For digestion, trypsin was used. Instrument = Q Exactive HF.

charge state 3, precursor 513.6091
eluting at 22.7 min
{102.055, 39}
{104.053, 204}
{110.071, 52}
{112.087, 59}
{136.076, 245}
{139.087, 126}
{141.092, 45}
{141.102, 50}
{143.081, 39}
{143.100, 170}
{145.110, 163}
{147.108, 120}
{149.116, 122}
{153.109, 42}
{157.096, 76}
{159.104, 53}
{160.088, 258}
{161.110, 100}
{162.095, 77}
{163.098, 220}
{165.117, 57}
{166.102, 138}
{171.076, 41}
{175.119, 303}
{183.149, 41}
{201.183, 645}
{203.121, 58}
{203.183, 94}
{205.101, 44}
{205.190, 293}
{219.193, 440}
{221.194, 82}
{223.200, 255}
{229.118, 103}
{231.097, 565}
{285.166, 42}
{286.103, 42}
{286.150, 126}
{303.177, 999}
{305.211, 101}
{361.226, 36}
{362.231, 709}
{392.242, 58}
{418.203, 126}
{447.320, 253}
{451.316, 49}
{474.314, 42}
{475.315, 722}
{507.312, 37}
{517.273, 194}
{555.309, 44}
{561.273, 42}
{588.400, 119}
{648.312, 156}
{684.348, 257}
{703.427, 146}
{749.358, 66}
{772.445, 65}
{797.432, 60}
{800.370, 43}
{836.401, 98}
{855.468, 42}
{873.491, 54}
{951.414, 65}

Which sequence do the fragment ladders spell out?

The precursor sits at m/z 513.6091 with charge 3+, so the neutral mass is 1537.805 Da.

From the C-terminus, the y series, with water plus one proton (19.018) as its origin:
y1 175.119: +156.101 = R
y2 303.177: +128.058 = Q
y3 418.203: +115.026 = D
y4 517.273: +99.070 = V
y5 648.312: +131.039 = M
y6 749.358: +101.046 = T
y8 951.414: +202.056 = a gap that may be D + S (this step gives no order)
From the last y ion to the intact peptide (MH+): 587.40 = a gap that this step does not resolve

b ions in order from the N-terminus, measured from a proton (1.007):
b1 362.231: +361.224 = G with the terminal +304.21
b2 475.315: +113.084 = L/I
b3 588.400: +113.085 = L/I
b4 703.427: +115.027 = D

b 703.427 plus y 749.358 differs from the neutral mass plus two protons by 87.04 = S

The matched sequence, [iTRAQ8plex]-GIIDSTMVDQR, has a theoretical mass of 1537.808 Da. Telling L from I takes more than these masses.

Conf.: near certain, 99%
Peak annotations: 104.053 (imm. M); 112.087 (imm. R-NH3); 175.119 (y1); 229.118 (int(ID)); 285.166 (y2-H2O); 286.150 (y2-NH3); 303.177 (y2); 305.211 (tag ion); 362.231 (b1); 418.203 (y3); 447.320 (a2); 475.315 (b2); 517.273 (y4); 588.400 (b3); 648.312 (y5); 703.427 (b4); 749.358 (y6); 772.445 (b5-H2O); 873.491 (b6-H2O); 951.414 (y8)